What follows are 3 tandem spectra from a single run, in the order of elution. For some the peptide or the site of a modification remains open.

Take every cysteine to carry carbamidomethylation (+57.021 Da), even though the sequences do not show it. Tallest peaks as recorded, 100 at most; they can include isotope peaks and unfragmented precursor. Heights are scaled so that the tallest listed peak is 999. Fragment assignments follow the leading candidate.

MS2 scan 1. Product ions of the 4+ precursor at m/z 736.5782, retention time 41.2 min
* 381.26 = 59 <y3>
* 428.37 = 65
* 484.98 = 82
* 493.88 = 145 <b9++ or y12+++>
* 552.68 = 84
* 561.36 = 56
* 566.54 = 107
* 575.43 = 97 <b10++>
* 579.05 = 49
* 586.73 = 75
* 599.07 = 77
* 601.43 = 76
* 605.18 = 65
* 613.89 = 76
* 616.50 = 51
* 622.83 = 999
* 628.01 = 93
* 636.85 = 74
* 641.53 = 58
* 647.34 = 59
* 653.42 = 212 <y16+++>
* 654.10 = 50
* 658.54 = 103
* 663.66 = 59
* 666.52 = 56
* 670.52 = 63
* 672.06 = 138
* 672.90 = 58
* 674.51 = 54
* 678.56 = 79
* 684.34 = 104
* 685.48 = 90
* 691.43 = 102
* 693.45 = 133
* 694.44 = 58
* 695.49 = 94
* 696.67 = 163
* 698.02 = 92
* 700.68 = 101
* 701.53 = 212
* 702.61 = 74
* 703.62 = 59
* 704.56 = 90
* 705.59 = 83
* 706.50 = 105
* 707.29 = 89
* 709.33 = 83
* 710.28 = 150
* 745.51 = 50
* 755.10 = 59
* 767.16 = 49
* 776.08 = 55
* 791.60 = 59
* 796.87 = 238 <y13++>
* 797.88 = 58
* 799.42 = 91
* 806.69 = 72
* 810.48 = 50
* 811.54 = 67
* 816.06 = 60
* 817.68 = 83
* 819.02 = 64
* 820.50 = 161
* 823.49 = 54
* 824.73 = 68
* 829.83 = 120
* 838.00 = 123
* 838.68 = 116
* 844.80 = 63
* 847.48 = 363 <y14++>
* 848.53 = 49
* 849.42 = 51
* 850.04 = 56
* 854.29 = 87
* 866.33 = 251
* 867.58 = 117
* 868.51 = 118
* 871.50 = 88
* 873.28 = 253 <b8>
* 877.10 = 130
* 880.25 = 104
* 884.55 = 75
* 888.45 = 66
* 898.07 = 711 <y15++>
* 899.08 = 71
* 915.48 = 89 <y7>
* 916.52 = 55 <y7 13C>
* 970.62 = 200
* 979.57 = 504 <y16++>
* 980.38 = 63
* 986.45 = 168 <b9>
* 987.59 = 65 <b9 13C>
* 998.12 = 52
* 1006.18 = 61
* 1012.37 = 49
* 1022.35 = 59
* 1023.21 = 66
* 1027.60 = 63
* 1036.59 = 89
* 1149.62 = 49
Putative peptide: AREEN[Deamidated]GSQLYTTNM[Oxidation]CAGQYEELPHK
Confidence in the match: fairly confident
Molecular formula: C122H187N35O46S2; Calculated monoisotopic mass: 2942.2811 Da; Mass error: +0.9 ppm; Cleavages seen: 7 of 24; Neutral mass: 2942.284 Da

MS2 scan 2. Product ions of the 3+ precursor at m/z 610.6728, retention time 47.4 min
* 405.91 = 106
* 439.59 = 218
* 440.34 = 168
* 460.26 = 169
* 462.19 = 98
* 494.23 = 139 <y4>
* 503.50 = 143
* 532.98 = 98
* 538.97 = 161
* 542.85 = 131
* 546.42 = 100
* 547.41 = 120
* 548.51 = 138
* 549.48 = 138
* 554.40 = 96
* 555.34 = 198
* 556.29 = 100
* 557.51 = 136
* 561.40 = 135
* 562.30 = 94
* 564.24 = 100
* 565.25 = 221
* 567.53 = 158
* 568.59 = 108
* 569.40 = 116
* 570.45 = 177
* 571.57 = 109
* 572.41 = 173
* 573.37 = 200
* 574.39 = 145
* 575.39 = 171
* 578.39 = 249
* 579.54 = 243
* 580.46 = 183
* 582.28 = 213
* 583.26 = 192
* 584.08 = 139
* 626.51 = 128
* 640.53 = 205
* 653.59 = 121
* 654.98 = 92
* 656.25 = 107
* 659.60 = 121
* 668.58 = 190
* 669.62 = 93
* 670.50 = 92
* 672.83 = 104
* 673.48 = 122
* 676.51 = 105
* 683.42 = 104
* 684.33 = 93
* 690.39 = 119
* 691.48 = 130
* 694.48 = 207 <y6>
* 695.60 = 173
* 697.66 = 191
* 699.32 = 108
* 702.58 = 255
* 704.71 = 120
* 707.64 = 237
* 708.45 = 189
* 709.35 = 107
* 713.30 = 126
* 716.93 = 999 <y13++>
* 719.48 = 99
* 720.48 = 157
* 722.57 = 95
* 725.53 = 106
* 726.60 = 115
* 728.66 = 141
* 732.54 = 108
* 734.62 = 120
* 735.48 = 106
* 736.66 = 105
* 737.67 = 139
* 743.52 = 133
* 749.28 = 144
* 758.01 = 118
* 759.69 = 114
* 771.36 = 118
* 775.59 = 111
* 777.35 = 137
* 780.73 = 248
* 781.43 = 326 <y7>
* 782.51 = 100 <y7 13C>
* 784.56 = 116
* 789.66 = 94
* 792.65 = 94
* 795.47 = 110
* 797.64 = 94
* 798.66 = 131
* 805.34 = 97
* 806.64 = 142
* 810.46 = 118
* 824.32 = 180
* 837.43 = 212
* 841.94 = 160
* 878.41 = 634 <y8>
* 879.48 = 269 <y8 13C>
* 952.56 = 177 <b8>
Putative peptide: [Formyl]-IQKPTLDKPSAETFVK
Confidence in the match: leaning
Neutral mass: 1828.997 Da

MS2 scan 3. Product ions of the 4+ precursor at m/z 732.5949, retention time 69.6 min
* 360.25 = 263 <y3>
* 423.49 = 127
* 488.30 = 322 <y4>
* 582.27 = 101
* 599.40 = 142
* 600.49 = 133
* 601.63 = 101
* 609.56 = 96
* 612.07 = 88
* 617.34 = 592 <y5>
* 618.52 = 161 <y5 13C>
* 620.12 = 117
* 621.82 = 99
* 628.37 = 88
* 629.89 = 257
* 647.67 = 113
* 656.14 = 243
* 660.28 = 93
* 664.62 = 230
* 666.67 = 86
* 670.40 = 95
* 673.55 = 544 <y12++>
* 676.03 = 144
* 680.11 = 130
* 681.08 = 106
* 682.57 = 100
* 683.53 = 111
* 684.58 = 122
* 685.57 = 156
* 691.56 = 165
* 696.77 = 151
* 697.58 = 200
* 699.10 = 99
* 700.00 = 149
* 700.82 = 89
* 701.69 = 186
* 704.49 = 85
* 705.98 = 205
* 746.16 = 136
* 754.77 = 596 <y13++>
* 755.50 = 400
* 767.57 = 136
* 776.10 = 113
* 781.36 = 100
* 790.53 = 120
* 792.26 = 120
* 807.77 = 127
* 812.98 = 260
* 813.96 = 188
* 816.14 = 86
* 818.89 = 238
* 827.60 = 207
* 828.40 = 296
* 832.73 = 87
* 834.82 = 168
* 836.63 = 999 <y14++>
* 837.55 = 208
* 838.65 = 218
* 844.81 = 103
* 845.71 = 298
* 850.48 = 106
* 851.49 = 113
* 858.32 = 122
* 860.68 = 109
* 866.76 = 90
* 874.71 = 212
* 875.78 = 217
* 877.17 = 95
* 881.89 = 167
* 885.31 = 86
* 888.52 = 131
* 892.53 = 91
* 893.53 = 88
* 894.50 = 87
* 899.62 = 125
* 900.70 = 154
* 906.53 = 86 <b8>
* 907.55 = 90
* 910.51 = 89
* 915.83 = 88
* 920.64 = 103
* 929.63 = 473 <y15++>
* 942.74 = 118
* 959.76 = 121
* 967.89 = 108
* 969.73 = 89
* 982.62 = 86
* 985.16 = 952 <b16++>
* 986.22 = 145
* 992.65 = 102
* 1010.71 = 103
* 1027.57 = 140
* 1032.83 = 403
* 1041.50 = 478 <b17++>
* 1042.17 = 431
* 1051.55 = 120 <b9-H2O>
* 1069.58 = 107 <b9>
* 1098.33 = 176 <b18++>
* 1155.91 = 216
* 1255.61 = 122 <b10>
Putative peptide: VQESISDFYWYYSGKDIIDEQGQR isolated at M+1
Confidence in the match: confident
Molecular formula: C132H188N32O44; Calculated monoisotopic mass: 2925.3457 Da; Cleavages seen: 11 of 23; Neutral mass: 2926.350 Da (M+1 peak)

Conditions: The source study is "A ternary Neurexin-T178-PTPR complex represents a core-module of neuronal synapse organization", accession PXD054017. Species listed for the study: Mus musculus and Rattus norvegicus. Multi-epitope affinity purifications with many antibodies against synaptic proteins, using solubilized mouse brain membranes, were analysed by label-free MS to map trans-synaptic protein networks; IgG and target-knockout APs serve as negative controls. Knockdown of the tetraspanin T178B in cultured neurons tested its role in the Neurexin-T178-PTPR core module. Conditions of this sample: material: brain membrane fraction; treatment: affinity purification with anti-GBRG2; method: Orbitrap Elite, CID top10. Proteolysis was carried out with trypsin. Fragment masses are of low resolution, good to about 0.5 m/z.